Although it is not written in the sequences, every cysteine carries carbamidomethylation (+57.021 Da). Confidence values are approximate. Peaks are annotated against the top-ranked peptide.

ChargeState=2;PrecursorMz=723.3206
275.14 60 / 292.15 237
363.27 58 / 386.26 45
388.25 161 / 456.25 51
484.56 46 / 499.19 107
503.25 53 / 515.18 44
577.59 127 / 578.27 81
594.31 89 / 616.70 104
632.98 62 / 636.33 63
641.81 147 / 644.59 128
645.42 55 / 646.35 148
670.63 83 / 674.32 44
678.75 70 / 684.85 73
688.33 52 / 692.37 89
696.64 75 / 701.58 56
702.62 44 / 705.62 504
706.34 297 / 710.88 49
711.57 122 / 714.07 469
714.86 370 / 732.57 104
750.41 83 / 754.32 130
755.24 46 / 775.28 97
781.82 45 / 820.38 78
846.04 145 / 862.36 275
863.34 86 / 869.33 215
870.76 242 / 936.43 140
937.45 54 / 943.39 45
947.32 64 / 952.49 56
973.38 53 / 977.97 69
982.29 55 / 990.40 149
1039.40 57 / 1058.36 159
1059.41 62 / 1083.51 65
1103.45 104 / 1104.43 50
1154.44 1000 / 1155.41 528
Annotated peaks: 594.31 (y6) | 754.32 (y7) | 869.33 (y8) | 982.29 (y9) | 1039.40 (y10) | 1154.44 (y11) | 641.81 (y12²⁺) | 292.15 (b2) | 692.37 (b6) | 275.14 (b2-NH3) | 674.32 (b6-H2O) | 714.07 (parent-H2O²⁺) | 755.24 (y7 iso1) | 1155.41 (y11 iso1)
Best hit: YQDGIDCGGAYVK (confidence 99%)
Molecular formula: C62H92N16O22S; Calculated mass: 1444.6293 Da; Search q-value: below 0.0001; Measured neutral mass: 1444.627 Da

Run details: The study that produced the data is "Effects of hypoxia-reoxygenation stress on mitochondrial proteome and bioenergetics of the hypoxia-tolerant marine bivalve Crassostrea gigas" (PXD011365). Species sampled: Magallana gigas. Sample details: material: gill mitochondria; extract: phosphoprotein-enriched mitochondrial proteins. Proteins were proteolysed with trypsin. Fragment masses are of low resolution, good to about 0.5 m/z.